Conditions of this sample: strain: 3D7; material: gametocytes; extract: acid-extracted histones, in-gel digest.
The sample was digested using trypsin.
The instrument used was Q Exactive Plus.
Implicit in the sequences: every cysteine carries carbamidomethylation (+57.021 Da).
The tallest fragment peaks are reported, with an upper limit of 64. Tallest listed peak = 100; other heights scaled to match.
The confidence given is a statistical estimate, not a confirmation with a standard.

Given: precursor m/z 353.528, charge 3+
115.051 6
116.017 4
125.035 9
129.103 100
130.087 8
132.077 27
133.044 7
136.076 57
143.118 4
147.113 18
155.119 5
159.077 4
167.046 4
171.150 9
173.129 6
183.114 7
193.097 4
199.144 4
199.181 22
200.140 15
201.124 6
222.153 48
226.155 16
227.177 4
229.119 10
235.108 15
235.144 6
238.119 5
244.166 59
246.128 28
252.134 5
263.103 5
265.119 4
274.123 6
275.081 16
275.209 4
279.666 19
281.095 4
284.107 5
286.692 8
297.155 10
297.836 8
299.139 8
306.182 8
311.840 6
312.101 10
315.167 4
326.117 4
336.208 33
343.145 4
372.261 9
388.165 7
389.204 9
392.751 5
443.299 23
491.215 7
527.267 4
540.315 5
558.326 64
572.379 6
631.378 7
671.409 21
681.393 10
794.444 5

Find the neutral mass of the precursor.
1057.562 Da = 3 × (m/z − 1.00728).

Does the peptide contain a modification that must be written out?
Nope.

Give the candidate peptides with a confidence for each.
NCIIDAKPK (confidence 99%)

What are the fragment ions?
129.103 → y1-H2O
558.326 → y5
244.166 → y2
222.153 → y4++
336.208 → y6++
443.299 → y4
671.409 → y6
279.666 → y5++
147.113 → y1
226.155 → y2-H2O
275.081 → b2
372.261 → y3
130.087 → y1-NH3
388.165 → b3
133.044 → C(cam) immonium
392.751 → y7++
540.315 → y5-H2O
315.167 → internal DAK

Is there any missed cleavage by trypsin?
None.

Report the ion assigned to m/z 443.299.
The annotation at m/z 443.299 is y4, which stands for the last 4 residues (AKPK), charge 1+.

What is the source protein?
Gametocyte surface protein P230 (PFS230, P68874), residues 1458 to 1466.

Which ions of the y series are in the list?
y1, y2, y3, y4, y5, y6 and y7.